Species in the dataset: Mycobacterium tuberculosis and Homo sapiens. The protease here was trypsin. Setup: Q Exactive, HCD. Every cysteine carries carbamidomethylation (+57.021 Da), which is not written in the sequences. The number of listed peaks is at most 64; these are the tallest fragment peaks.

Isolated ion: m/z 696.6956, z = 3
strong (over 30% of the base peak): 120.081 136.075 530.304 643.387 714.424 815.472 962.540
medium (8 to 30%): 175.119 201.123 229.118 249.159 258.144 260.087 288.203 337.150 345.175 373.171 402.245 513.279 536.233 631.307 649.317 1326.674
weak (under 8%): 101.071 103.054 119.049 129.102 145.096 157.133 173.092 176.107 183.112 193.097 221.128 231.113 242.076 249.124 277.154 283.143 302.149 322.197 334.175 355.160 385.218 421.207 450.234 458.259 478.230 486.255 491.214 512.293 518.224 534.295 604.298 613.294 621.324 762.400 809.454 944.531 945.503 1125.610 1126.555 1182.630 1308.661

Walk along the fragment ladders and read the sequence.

Precursor record: m/z 696.6956 | charge 3+ | neutral mass 2087.065 Da.

y series, reading in from the C-terminus, initial value water plus a proton (19.018):
y1 175.119: +156.101 = R
y2 288.203: +113.084 = L/I
y3 402.245: +114.042 = N
y4 530.304: +128.059 = Q
y5 643.387: +113.083 = L/I
y6 714.424: +71.037 = A
y7 815.472: +101.048 = T
y8 962.540: +147.068 = F
y9 1125.610: +163.070 = Y
y10 1182.630: +57.020 = G
y12 1326.674: +144.044 = perhaps G + S (order unknown)
Whole peptide (MH+) minus the last y ion: 761.40 = unidentified residues

b series read N-terminus first; origin at a proton (1.007):
b2 229.118: +228.111 = perhaps D + L/I, or E + V, or M + P (order unknown)
b4 373.171: +144.053 = perhaps G + S (order unknown)
b5 486.255: +113.084 = L/I
b6 649.317: +163.062 = Y
b7 762.400: +113.083 = L/I

What the steps support is [228.111][144.053]LYL[144.044]GYFTALQNLR; they leave the rest open. L is written for L/I.

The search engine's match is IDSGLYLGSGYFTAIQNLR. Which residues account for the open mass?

Gap 228.111 -> ID (228.111)
Gap 144.053 -> SG (144.053)
Gap 144.044 -> GS (144.053)
Its calculated mass is 2087.069 Da, and the precursor gives 2087.065.

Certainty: very high
Annotation: y1 175.12 | y2 288.20 | y3 402.25 | y4 530.30 | y5 643.39 | y5^2+ 322.20 | y6 714.42 | y7 815.47 | y8 962.54 | y9 1125.61 | y10 1182.63 | y12 1326.67 | b2 229.12 | b4 373.17 | b5 486.26 | b6 649.32 | b7 762.40 | y3-17 385.22 | y4-18 512.29 | y4-17 513.28 | y8-18 944.53 | y12-18 1308.66 | b4-18 355.16 | b6-18 631.31 | a2 201.12 | a4 345.18 | a5 458.26 | a6 621.32 | int(TA-28) 145.10 | int(TA) 173.09 | int(FT-28) 221.13 | int(FT-18) 231.11 | int(DSG-18) 242.08 | int(FT) 249.12 | int(LY-28) 249.16 | int(SGL) 258.14 | int(DSG) 260.09 | int(LY) 277.15 | int(GLY) 334.18 | int(SGLY) 421.21 | Imm-Q 101.07 | Imm-F 120.08 | Imm-Y 136.08